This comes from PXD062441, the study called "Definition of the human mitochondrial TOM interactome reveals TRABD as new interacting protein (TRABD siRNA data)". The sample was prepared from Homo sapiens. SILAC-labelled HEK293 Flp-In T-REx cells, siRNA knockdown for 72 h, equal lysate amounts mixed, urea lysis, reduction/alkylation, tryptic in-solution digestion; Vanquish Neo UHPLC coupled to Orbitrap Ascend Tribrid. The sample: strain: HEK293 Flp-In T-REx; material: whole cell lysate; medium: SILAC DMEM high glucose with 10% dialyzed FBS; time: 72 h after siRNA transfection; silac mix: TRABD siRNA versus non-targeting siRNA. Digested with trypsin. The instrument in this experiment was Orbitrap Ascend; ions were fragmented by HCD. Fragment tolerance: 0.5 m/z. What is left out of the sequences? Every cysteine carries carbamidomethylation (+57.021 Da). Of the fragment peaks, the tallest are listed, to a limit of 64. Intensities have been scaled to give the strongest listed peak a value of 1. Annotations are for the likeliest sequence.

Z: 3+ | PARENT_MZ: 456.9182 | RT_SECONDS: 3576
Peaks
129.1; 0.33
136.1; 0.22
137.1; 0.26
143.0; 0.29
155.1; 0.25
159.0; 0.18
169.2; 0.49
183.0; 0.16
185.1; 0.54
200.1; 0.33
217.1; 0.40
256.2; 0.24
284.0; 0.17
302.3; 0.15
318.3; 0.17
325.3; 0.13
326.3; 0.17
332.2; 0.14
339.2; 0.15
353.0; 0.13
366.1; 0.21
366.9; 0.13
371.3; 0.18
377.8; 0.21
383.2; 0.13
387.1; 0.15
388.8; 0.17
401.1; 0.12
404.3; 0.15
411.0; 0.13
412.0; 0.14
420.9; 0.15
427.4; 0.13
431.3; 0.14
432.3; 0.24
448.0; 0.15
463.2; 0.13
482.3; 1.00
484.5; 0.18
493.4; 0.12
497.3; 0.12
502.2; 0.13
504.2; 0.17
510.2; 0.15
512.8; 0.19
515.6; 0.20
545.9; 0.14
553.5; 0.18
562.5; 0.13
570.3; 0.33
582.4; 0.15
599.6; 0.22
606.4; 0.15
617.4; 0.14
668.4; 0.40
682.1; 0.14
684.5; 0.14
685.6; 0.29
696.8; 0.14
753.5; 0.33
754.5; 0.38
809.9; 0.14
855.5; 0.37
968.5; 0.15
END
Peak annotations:
y1 +K[Label:13C(6)15N(2)]	155.1
y4 +DSF	504.2
y5 +L	617.4
y6 +H	754.5
y6 2+	377.8
y7 +T	855.5
y8 +L	968.5
b4	401.1
y3-H2O	371.3
a2	217.1
y2 or b3	302.3
Candidate: IMGVLTHLDSFK[Label:13C(6)15N(2)], probability 99%
Mods: a heavy SILAC label on K12; Calculated monoisotopic mass: 1367.7363 Da; Share of listed intensity explained: 18%; Cleavages seen: 6 of 11; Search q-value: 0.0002; From protein: Ribosome biogenesis protein BMS1 homolog (BMS1, Q14692); Organism: Homo sapiens